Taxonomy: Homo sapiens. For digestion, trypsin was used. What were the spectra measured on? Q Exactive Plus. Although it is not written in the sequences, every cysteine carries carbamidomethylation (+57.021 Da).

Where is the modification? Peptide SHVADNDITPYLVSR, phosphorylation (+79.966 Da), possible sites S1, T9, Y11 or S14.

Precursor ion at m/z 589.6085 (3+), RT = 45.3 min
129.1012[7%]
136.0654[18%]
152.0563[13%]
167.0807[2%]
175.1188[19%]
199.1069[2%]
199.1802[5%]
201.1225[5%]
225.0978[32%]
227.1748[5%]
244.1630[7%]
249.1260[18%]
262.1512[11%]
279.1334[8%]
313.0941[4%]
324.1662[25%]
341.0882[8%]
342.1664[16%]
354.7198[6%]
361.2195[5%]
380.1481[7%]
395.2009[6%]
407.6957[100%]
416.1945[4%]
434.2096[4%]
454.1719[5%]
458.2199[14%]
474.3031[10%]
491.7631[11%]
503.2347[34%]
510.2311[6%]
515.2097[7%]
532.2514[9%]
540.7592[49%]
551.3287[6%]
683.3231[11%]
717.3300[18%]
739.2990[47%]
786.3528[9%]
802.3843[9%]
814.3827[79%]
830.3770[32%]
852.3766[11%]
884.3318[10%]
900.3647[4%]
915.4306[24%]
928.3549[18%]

The modification is placed on Y11, which gives SHVADNDITPY(+79.97)LVSR. The evidence from y6^2+ at 407.6957, y5 at 717.3300 and y6 at 814.3827 fits Y11 and not T9. y2 at 262.1512, y3 at 361.2195 and y4 at 474.3031 can be matched with the modification on Y11, but not with it on S14. y6^2+ at 407.6957, b7 at 739.2990 and y6 at 814.3827 can be matched with the modification on Y11, but not with it on S1.

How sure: 99%
Peaks accounted for: 175.1188 = y1 | 262.1512 = y2 | 361.2195 = y3 | 474.3031 = y4 | 717.3300 = y5 | 814.3827 = y6 | 407.6957 = y6^2+ | 915.4306 = y7 | 458.2199 = y7^2+ | 225.0978 = b2 | 324.1662 = b3 | 395.2009 = b4 | 510.2311 = b5 | 739.2990 = b7 | 852.3766 = b8 | 199.1069 = internal TP | 313.0941 = internal PY(+79.97)-CO | 341.0882 = internal PY(+79.97) | 454.1719 = internal PY(+79.97)L